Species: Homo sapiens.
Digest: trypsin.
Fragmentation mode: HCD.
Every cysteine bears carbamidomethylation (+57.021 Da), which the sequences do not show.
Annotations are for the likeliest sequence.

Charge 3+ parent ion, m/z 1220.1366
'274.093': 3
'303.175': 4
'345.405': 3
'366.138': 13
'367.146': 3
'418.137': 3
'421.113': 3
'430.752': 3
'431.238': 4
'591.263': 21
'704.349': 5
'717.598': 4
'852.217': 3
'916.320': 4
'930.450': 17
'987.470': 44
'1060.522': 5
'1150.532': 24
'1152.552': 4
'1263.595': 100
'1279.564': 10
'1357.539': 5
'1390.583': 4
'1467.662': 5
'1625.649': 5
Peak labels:
y2 +QR: 303.18
y4 +GA: 431.24
y5 +C: 591.26
y6 +I: 704.35
y8 +PE: 930.45
y9 +G: 987.47
y10 +Y: 1150.53
y11 +E: 1279.56
b8: 916.32
y12-17: 1390.58
y29-17(2+): 1625.65
internal ECQ: 418.14
Proposed peptides:
1. DCDPGYHAGPEGTCDDVDECQEYGPEICGAQR selected as M+1, probability 0.90
Mods: only the fixed ones | Chemical formula: C146H213N43O60S4 | Intensity explained: 48% | Bonds covered: 9 of 31 | Measured neutral mass: 3657.388 Da (M+1 peak) | Order taken from the database: D1-A8, G9-Q21, P25-E26, G29-A30, Q31-R32